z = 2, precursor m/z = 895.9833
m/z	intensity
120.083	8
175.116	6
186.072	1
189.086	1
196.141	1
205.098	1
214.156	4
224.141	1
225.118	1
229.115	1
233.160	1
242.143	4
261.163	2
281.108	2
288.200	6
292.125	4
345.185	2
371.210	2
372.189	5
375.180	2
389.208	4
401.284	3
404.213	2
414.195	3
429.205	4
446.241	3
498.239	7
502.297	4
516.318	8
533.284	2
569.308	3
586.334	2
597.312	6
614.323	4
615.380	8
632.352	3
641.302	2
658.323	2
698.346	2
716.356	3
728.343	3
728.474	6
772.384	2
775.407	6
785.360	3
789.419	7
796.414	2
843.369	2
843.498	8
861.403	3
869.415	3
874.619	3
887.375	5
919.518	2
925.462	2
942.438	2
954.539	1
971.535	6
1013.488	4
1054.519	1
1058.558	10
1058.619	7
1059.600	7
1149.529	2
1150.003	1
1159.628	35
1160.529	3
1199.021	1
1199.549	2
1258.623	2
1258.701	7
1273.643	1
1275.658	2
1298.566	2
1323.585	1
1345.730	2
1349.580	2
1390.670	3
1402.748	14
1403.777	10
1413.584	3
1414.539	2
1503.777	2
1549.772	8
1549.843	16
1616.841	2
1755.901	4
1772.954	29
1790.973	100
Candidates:
* QIFGSVTSQDIVDIIR, secure
Modified residues: none
Bond coverage: 13 of 15
Observed mass: 1789.952 Da
Residues whose order the peaks leave open: Q1-I2, T7-S8
Interpreted peaks: 120.083 is immonium F; 175.116 is y1; 214.156 is a2; 224.141 is b2-H2O; 288.200 is y2; 371.210 is b3-H2O; 372.189 is b3-NH3; 401.284 is y3; 429.205 is b4-NH3; 446.241 is b4; 516.318 is y4; 614.323 is b6-H2O; 615.380 is y5; 632.352 is b6; 716.356 is b7-NH3; 728.474 is y6; 775.407 is y14++; 843.498 is y7; 954.539 is y8-NH3; 971.535 is y8; 1159.628 is y10; 1258.623 is b12-NH3; 1258.701 is y11; 1275.658 is b12; 1345.730 is y12; 1390.670 is b13; 1402.748 is y13; 1503.777 is b14; 1549.843 is y14; 1616.841 is b15

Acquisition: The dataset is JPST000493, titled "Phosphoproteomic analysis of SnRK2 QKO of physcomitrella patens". Sample details: organism: Physcomitrella patens. The proteins underwent trypsin digestion. Analysis was carried out on TripleTOF 5600.